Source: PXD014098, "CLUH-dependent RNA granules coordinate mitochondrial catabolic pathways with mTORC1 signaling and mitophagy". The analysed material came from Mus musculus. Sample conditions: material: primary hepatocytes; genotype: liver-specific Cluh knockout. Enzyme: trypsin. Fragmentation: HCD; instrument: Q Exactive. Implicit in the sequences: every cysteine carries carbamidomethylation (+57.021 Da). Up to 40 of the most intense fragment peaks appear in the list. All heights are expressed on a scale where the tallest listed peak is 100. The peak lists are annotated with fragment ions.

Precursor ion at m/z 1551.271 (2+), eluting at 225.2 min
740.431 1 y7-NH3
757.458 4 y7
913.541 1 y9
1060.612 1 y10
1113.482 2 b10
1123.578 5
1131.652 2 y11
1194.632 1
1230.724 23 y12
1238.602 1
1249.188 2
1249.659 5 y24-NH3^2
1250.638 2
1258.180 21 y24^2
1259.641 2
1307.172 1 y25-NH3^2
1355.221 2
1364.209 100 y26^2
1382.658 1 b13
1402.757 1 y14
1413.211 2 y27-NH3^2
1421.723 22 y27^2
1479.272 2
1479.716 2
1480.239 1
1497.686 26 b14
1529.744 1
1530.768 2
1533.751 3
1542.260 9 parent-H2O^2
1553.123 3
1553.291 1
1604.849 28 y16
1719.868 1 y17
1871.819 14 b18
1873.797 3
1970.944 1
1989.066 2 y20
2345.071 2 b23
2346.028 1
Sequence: GSDDPDQIREGVLDAMGDVAFGVPSVIVSR 0.90
Modified residues: none | Backbone bonds with an ion: 12 of 29 | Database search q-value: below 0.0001 | Source protein: Carboxylesterase 1F (Ces1f, Q91WU0) | Neutral mass: 3100.527 Da | Order not fixed by the main ion series: G1-D3, P5-D6, Q7-E10, G11-L13, A15-M16, G17-D18, G22-V23, P24-R30